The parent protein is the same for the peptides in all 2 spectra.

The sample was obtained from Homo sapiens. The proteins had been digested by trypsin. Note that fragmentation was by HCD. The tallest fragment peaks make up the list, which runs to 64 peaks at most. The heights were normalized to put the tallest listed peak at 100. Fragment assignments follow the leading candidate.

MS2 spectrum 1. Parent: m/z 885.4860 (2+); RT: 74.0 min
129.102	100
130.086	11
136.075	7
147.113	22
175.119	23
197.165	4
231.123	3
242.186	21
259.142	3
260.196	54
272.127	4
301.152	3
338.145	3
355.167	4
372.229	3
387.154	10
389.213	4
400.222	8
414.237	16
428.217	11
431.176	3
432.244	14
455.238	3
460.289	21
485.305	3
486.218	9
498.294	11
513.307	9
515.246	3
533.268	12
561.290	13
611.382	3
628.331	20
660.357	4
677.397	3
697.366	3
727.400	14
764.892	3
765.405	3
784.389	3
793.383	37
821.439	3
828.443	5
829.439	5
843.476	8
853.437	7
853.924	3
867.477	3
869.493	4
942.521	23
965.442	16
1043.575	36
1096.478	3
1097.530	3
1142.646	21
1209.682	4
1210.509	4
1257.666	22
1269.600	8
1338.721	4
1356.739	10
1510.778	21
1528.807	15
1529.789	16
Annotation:
y1 +K: 147.113
y2 +L: 260.196
y4 +GD: 432.244
y5 +E: 561.290
y6 +V: 660.357
y9 +GPK: 942.521
y10 +T: 1043.575
y11 +V: 1142.646
y12 +D: 1257.666
y13 +V: 1356.739
y15 +GD: 1528.807
y15^2: 764.892
b2 +IK: 242.186
b4 +GD: 414.237
b5 +V: 513.307
b6 +D: 628.331
b7 +V: 727.400
b8 +T: 828.443
b12: 1209.682
b13 +E: 1338.721
b15 +GD: 1510.778
y1-18: 129.102
y1-17: 130.086
int(GDV): 272.127
int(KGD): 301.152
int(GDVD): 387.154
int(KGDV): 400.222
Top hit: IKGDVDVTGPKVEGDLK 0.99

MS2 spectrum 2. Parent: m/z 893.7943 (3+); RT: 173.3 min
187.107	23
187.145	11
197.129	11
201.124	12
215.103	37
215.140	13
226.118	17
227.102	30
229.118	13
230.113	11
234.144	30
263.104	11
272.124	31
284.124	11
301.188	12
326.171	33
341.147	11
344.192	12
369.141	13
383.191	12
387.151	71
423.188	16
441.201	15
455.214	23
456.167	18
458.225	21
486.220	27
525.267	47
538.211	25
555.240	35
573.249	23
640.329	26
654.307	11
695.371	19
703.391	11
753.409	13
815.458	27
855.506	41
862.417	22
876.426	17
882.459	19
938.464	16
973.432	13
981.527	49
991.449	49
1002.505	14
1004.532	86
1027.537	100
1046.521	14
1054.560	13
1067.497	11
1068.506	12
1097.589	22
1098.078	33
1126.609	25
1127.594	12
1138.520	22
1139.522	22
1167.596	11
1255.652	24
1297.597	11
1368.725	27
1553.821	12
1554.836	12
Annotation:
y3 +GPK: 301.188
y7: 815.458
y9 +PD: 1027.537
y10 +V: 1126.609
y11 +E: 1255.652
y12 +L: 1368.725
y18^2: 1004.532
y20^2 +SV: 1097.589
b3 +GDV: 272.124
b4 +D: 387.151
b5 +V: 486.220
b6 +S: 573.249
b4-18: 369.141
b6-18: 555.240
b7-18: 654.307
a5: 458.225
int(VPE): 326.171
int(EVPD): 441.201
int(PEVE): 455.214
int(PEVEGK): 640.329
Top hit: GDVDVSVPEVEGKLEVPDMNIRGPK 0.99

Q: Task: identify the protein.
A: Neuroblast differentiation-associated protein AHNAK (AHNAK, Q09666).